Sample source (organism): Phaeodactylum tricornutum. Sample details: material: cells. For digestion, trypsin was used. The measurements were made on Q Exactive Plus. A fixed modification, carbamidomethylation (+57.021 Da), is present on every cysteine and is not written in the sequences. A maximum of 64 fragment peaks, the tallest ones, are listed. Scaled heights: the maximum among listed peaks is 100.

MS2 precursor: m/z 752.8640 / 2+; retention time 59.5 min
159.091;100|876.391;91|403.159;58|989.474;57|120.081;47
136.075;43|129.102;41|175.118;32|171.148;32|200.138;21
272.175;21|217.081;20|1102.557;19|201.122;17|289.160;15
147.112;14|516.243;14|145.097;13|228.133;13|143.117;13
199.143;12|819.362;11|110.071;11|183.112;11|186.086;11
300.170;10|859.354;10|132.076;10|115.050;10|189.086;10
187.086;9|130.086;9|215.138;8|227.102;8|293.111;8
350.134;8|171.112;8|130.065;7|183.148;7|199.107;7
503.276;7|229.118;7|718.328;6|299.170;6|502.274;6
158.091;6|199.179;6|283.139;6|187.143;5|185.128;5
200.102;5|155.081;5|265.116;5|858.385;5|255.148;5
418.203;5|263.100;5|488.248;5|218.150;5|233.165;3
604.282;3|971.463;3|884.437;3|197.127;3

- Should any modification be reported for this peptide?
  Modifications to report: none.

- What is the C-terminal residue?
  Arginine, i.e. R.

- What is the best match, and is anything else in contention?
  SEWLIGTNWENR
Confidence: 0.99
Runners-up: n/a

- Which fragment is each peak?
  143.117 = IG-CO internal | 158.091 = y1-NH3 | 159.091 = imm(W) | 171.112 = IG internal | 175.118 = y1 | 189.086 = a2 | 217.081 = b2 | 272.175 = WL-CO internal | 289.160 = y2 | 300.170 = WL internal | 403.159 = b3 | 418.203 = y3 | 488.248 = a4 | 516.243 = b4 | 604.282 = y4 | 718.328 = y5 | 858.385 = y7-H2O | 876.391 = y7 | 971.463 = y8-H2O | 989.474 = y8 | 1102.557 = y9

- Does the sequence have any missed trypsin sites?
  None were missed.

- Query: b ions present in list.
  b2, b3 and b4.

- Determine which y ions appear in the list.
  y1, y2, y3, y4, y5, y7, y8 and y9.